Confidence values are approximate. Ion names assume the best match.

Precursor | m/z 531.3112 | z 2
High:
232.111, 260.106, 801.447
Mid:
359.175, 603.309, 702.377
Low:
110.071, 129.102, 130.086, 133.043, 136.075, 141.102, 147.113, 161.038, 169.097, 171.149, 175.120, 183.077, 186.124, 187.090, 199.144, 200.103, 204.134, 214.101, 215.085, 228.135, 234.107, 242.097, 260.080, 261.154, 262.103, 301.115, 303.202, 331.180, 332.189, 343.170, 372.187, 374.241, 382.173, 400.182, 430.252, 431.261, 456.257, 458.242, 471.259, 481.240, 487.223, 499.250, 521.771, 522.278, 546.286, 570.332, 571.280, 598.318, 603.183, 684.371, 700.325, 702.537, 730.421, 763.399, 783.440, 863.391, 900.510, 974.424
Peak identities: 129.102: y1-H2O; 130.086: y1-NH3; 147.113: y1; 186.124: b1; 261.154: y2; 332.189: y3; 431.261: y4; 730.421: b6; 763.399: y7; 783.440: b7-H2O; 801.447: b7
Suggested sequence: (cam)-KLNFAVANK (confidence 0.40); K(cam)LNFAVANK (confidence 0.30); FLIGLQWGK (confidence 0.10)
Observed mass: 1060.608 Da

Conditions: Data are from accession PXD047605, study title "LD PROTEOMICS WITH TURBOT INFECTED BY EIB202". Sample species: Scophthalmus maximus. Experimental condition: material: liver lipid droplets; time: 48 hours post-injection; treatment: PBS injection (control). Proteolysis was carried out with trypsin. Data were collected with HCD fragmentation on Q Exactive HF.